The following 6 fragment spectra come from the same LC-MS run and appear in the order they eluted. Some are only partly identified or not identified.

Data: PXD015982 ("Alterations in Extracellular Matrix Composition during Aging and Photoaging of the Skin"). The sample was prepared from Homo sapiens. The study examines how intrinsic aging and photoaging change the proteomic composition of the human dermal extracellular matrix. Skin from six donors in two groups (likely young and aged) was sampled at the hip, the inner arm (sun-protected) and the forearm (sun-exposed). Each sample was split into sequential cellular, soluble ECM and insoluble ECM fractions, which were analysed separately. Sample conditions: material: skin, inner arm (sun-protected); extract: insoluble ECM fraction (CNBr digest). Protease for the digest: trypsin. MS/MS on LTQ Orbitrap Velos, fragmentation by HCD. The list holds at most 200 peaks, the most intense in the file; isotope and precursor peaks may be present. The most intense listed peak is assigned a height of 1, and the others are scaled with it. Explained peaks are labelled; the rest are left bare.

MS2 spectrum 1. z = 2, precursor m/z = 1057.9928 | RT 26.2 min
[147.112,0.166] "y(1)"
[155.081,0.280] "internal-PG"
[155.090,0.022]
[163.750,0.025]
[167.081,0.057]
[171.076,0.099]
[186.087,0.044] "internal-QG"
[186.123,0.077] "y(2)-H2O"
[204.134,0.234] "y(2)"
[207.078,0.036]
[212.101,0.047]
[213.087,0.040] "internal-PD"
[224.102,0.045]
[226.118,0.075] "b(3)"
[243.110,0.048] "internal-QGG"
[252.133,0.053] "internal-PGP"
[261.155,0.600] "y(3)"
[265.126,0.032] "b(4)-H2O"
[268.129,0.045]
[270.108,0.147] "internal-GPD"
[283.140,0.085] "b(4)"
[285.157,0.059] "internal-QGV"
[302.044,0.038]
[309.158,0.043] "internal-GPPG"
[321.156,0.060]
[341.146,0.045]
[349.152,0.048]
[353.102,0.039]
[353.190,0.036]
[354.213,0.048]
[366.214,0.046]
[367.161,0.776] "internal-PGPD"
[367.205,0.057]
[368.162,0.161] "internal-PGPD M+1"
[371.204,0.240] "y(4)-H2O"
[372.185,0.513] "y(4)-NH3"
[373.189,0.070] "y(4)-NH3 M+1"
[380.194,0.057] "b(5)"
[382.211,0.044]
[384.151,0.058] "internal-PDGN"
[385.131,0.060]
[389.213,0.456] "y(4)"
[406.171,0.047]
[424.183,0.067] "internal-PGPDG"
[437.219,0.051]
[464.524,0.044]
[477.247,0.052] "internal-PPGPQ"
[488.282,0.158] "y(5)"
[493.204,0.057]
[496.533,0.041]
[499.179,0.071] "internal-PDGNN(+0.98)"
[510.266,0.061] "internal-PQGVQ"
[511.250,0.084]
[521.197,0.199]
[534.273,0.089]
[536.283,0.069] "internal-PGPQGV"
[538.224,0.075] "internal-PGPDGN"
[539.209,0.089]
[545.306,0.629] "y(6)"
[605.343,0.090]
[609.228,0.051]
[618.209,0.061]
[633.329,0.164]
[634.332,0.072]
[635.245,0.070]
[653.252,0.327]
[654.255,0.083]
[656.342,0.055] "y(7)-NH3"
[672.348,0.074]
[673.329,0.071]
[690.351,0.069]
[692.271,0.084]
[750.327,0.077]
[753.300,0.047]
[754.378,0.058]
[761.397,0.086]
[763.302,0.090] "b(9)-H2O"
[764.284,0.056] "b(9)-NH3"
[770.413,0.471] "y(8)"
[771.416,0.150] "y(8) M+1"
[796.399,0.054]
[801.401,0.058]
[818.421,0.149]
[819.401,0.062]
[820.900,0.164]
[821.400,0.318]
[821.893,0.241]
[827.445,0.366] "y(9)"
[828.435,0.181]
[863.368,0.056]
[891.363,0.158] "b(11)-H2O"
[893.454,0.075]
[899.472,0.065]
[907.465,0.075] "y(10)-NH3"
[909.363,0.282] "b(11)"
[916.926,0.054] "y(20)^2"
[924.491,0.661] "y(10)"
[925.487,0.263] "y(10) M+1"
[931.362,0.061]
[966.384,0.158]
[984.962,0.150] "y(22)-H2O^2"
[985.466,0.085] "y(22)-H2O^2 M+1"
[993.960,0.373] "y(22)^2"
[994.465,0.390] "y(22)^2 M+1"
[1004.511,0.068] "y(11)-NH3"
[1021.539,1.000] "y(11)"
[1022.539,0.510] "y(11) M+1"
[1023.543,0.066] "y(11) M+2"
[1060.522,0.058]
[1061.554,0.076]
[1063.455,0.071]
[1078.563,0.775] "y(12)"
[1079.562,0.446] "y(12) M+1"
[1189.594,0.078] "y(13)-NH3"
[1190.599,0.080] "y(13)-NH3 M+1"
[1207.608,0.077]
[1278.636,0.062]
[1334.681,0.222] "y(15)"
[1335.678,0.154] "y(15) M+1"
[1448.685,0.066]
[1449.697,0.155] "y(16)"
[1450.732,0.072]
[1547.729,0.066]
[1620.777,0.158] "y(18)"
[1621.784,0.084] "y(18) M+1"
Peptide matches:
1. GAPGPDGNN(+0.98)GAQGPPGPQGVQGGK (very high)
Mass error: -3.1 ppm

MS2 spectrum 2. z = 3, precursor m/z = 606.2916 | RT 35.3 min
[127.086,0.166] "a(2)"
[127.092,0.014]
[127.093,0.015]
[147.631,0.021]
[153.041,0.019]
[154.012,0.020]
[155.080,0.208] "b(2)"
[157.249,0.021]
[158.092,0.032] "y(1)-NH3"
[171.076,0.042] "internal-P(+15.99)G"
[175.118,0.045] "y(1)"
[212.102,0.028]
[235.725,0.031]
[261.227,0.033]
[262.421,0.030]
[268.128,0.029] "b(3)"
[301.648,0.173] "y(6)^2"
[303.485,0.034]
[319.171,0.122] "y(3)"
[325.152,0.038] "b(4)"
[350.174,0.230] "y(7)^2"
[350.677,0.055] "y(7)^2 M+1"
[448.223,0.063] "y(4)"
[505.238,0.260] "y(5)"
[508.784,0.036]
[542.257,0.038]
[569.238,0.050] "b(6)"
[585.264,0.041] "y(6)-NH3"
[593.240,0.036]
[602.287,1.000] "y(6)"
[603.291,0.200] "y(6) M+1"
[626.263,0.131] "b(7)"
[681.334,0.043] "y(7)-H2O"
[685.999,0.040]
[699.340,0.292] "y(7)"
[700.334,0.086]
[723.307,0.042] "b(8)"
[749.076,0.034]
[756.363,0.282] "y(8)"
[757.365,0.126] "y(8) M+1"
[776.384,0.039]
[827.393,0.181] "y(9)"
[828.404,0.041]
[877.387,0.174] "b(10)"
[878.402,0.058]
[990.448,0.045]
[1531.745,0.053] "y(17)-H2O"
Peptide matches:
1. GPP(+15.99)GPM(+15.99)GPPGLAGPPGESGR (low)
2. GPP(+15.99)GP(+15.99)MGPPGLAGPPGESGR (very low)

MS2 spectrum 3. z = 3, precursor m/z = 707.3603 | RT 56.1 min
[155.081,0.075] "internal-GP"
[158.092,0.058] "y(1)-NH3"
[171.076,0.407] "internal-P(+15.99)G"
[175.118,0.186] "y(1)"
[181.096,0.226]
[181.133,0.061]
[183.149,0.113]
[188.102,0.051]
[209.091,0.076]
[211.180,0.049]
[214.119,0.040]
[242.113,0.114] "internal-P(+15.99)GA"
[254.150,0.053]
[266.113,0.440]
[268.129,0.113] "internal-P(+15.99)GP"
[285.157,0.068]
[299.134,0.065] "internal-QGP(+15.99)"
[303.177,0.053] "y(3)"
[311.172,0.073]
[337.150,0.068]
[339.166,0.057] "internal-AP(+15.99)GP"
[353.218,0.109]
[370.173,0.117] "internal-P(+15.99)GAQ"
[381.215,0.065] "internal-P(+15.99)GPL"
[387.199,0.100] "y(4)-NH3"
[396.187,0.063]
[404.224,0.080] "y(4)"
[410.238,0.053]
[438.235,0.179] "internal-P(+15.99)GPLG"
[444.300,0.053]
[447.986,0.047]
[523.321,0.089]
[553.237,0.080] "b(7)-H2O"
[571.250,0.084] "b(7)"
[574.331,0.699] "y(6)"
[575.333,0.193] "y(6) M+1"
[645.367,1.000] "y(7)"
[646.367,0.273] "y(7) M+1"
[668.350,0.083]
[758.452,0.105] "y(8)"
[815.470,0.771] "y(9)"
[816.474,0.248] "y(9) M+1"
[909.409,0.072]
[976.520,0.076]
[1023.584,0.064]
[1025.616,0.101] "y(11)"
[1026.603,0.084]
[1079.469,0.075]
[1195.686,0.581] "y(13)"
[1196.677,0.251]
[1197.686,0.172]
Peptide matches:
1. GSP(+15.99)GAQGP(+15.99)P(+15.99)GAP(+15.99)GPLGIAGITGAR (low)
2. GSP(+15.99)GAQGPP(+15.99)GAP(+15.99)GP(+15.99)LGIAGITGAR (very low)

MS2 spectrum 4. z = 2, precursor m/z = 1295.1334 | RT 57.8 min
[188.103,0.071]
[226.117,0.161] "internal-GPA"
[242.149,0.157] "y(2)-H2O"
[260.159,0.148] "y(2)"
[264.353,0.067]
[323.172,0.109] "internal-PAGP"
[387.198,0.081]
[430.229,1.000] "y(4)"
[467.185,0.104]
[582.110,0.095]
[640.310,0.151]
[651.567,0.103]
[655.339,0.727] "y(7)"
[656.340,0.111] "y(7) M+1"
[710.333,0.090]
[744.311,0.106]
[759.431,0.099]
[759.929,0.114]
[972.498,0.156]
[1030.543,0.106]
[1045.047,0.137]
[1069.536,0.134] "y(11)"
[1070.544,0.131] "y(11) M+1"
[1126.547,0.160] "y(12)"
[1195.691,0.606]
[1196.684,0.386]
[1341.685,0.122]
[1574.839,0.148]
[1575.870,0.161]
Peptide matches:
1. GSDGSVGPVGPAGPIGSAGPP(+15.99)GFPGAP(+15.99)GP(+15.99)K (very low)

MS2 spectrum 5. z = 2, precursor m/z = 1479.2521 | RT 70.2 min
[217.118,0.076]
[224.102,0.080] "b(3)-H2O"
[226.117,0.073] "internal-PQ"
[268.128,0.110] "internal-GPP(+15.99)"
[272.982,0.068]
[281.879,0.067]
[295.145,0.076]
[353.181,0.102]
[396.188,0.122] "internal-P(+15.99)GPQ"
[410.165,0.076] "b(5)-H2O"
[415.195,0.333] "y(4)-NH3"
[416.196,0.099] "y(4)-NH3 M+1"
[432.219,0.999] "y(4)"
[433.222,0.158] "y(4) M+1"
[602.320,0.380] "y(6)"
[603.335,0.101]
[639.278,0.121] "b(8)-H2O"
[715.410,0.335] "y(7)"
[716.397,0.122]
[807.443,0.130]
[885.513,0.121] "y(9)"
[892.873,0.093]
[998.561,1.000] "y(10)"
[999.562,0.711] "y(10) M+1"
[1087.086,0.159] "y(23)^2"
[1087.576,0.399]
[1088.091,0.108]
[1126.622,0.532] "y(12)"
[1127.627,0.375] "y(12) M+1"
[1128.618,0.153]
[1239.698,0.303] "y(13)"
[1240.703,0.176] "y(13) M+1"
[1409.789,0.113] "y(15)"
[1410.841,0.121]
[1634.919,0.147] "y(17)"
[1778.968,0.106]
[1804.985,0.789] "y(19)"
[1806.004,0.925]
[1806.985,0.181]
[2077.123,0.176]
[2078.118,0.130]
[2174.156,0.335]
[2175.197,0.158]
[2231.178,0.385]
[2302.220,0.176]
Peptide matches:
1. GPSGEAGTAGPP(+15.99)GTP(+15.99)GPQGLLGAP(+15.99)GILGLP(+15.99)GSR (very low)

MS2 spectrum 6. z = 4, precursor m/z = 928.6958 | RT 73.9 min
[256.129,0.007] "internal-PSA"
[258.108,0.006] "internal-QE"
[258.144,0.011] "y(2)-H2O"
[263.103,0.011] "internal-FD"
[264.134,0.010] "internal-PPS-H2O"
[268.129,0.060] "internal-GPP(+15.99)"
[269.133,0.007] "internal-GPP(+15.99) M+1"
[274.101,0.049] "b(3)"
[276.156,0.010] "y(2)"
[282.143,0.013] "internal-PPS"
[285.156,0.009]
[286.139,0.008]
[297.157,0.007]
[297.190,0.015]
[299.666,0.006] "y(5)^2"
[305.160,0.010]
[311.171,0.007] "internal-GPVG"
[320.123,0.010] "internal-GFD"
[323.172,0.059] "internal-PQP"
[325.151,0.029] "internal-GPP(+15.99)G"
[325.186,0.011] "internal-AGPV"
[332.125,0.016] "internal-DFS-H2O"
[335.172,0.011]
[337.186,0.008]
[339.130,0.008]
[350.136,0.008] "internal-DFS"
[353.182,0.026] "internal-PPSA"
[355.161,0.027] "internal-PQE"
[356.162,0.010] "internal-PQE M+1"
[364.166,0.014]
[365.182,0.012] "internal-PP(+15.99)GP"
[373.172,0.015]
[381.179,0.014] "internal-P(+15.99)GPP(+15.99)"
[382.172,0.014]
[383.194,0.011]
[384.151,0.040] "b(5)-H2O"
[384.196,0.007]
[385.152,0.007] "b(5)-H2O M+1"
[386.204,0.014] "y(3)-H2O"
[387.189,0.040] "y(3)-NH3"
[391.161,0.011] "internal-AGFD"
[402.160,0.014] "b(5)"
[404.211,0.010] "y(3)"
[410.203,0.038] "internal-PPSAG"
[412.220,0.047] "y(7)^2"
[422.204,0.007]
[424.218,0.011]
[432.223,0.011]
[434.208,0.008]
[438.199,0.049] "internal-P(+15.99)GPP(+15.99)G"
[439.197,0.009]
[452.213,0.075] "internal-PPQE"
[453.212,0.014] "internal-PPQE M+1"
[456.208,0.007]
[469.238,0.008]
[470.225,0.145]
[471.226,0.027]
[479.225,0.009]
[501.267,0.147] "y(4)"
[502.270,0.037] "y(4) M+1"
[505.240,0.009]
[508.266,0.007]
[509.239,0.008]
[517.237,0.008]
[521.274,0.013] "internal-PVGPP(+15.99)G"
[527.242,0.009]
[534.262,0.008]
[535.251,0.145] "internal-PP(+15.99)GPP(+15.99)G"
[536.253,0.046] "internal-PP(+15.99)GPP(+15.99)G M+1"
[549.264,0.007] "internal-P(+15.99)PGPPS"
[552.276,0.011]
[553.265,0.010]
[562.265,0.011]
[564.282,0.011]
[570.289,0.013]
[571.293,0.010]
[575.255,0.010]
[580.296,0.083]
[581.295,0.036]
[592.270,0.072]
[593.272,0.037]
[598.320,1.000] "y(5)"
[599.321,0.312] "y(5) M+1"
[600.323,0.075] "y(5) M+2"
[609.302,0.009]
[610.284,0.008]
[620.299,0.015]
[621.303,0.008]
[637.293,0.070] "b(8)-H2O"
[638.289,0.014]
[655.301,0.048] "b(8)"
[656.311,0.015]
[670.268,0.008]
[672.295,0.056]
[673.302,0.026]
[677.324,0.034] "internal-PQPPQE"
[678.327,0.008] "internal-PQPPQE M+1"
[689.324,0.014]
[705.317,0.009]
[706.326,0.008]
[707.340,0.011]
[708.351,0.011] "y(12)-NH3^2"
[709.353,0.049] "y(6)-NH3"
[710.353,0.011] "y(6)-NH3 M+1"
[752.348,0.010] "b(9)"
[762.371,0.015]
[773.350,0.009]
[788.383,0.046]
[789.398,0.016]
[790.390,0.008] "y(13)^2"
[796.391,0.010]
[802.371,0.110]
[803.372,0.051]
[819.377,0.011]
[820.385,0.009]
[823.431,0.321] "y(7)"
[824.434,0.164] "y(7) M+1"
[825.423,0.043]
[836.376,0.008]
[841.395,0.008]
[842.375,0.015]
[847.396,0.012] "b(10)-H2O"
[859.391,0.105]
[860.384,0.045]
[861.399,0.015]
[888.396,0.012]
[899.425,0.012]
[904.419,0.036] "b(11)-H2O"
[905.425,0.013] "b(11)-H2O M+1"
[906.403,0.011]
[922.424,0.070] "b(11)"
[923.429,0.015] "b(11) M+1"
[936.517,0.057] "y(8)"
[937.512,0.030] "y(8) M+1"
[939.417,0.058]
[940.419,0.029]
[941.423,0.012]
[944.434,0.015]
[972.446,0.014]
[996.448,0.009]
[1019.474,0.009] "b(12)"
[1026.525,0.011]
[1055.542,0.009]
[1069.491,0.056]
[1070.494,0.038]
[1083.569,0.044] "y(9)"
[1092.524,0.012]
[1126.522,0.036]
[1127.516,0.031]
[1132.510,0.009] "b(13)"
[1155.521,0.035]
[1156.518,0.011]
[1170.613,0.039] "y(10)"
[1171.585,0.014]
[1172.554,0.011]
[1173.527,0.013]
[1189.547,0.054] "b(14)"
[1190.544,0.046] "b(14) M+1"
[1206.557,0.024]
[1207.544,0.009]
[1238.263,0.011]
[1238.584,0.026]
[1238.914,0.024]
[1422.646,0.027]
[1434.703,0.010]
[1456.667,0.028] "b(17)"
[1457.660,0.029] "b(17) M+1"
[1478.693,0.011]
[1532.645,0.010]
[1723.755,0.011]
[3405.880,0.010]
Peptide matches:
1. TGDAGPVGPP(+15.99)GPP(+15.99)GPP(+15.99)GP(+15.99)PGPPSAGFDFSFLPQPPQEK (very low)
2. TGDAGPVGPP(+15.99)GPP(+15.99)GP(+15.99)PGPP(+15.99)GPPSAGFDFSFLPQPPQEK (very low)